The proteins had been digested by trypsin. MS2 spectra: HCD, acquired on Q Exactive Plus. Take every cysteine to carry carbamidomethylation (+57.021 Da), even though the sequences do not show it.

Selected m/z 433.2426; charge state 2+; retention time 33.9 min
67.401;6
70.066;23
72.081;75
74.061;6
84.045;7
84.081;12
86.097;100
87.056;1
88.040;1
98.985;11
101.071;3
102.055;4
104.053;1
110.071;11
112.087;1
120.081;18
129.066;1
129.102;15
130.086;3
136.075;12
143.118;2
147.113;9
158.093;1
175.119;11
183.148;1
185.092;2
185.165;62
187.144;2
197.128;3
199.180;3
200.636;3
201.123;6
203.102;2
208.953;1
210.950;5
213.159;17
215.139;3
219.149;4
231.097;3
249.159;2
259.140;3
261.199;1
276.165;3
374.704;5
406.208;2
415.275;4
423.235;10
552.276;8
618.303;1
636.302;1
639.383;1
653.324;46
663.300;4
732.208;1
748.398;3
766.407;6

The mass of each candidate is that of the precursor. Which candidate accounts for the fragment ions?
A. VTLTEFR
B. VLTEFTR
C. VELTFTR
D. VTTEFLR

The answer is B, VLTEFTR. Matched b and y ions by option: 4 for A, 7 for B, 4 for C and 3 for D.

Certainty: almost certain
Labelled peaks:
  86.097 imm L/I
  72.081 imm V
  185.165 a2
  653.324 y5
  120.081 imm F
  213.159 b2
  175.119 y1
  423.235 y3
  552.276 y4
  84.045 imm E-H2O
  766.407 y6
  74.061 imm T
  374.704 y6-H2O++
  102.055 imm E
  231.097 internal TE
  748.398 y6-H2O
  259.140 y2-NH3
  215.139 internal LT
  197.128 internal LT-H2O
  276.165 y2
  203.102 internal TE-CO
  187.144 internal LT-CO
  406.208 y3-NH3
  158.093 y1-NH3
  112.087 imm R-NH3
  636.302 y5-NH3